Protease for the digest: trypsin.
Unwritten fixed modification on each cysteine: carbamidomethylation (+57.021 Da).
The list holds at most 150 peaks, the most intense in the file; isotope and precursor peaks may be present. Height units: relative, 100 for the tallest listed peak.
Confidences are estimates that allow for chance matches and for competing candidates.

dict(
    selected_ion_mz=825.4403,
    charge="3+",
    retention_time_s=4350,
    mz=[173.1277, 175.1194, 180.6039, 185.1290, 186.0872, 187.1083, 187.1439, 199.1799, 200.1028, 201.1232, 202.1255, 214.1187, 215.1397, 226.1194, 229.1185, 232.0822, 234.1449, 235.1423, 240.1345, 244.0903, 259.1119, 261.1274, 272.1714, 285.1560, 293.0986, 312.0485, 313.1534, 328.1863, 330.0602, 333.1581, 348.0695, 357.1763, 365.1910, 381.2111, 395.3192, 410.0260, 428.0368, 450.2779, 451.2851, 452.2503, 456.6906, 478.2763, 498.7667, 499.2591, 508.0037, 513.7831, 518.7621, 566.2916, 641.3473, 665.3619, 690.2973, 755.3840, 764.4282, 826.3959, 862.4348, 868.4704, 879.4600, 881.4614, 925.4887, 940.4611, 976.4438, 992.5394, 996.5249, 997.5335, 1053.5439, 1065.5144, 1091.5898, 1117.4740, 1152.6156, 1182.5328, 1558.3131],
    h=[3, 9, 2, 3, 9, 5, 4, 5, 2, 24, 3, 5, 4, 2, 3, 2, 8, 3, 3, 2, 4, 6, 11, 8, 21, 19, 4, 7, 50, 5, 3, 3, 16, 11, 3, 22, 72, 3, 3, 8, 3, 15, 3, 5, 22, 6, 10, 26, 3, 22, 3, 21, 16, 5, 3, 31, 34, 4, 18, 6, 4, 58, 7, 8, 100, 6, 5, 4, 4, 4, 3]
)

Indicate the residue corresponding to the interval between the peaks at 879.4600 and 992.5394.
The two peaks differ by 113.0794; this matches leucine or isoleucine (L/I), residue mass 113.0841.

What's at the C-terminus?
That is lysine (K).

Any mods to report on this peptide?
None.

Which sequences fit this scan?
AGVHIYNLGAGVGSSVLDVVNAFSK (secure)

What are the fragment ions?
186.0872	NA internal
187.1083	SV internal
201.1232	LD-28 internal
202.1255	LD-28 internal 13C
214.1187	VN internal
229.1185	LD internal
234.1449	y2
285.1560	NLG internal
328.1863	VLD internal
333.1581	NAF internal
365.1910	b4
381.2111	y3
452.2503	y4
478.2763	b5
498.7667	b10^2
518.7621	b11-17^2
566.2916	y5
641.3473	b6
665.3619	y6
755.3840	b7
764.4282	y7
862.4348	y8-17
868.4704	b8
879.4600	y8
925.4887	b9
992.5394	y9
996.5249	b10
997.5335	b10 13C
1053.5439	b11
1152.6156	b12

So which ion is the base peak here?
The identity of the m/z 1053.5439 peak is b11: the first 11 residues (AGVHIYNLGAG), charge 1+.

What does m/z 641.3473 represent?
Identity of m/z 641.3473: b6 - the first 6 residues (AGVHIY), charge 1+.

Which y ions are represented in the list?
y2, y3, y4, y5, y6, y7, y8 and y9.